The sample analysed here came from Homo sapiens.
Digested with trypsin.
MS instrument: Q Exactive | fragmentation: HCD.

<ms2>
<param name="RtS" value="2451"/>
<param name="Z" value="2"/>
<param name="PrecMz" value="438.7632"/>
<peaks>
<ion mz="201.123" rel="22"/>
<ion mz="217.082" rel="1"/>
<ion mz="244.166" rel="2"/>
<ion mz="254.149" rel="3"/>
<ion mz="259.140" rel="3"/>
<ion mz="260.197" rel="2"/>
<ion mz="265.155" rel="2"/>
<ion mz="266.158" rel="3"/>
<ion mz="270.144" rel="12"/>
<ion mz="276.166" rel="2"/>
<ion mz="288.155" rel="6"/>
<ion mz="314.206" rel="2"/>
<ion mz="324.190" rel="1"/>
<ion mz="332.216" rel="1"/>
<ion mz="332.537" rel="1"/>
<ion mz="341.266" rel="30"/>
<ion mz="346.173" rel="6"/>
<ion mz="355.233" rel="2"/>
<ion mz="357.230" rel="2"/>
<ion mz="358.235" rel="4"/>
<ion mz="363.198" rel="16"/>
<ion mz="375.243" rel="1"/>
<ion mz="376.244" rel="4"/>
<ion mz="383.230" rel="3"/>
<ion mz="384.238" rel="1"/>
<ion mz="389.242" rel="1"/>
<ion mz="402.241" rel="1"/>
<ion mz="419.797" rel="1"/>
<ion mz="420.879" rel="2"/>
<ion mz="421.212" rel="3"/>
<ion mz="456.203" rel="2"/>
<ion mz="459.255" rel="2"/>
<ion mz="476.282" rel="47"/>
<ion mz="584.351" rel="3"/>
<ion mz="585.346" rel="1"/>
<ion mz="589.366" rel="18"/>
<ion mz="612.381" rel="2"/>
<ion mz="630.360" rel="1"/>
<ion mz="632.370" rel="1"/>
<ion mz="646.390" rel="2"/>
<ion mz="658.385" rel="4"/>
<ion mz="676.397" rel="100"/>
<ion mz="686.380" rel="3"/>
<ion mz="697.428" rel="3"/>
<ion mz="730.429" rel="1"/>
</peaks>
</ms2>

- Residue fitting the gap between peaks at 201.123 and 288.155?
  Gap 87.032: serine (S), residue mass 87.032.

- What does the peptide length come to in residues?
  8 residues in total.

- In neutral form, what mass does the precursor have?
  875.512 Da, calculated as (m/z − 1.00728) × 2.

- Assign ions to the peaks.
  {"b2": 201.123, "y2-NH3": 259.140, "b3-H2O": 270.144, "y2": 276.166, "b3": 288.155, "int(LSI)": 314.206, "y3-NH3": 346.173, "y3": 363.198, "b4-H2O": 383.230, "y4-NH3": 459.255, "y4": 476.282, "y5": 589.366, "y6-H2O": 658.385, "y6": 676.397}

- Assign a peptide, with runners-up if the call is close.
  SLSIISTR
Certainty: 0.99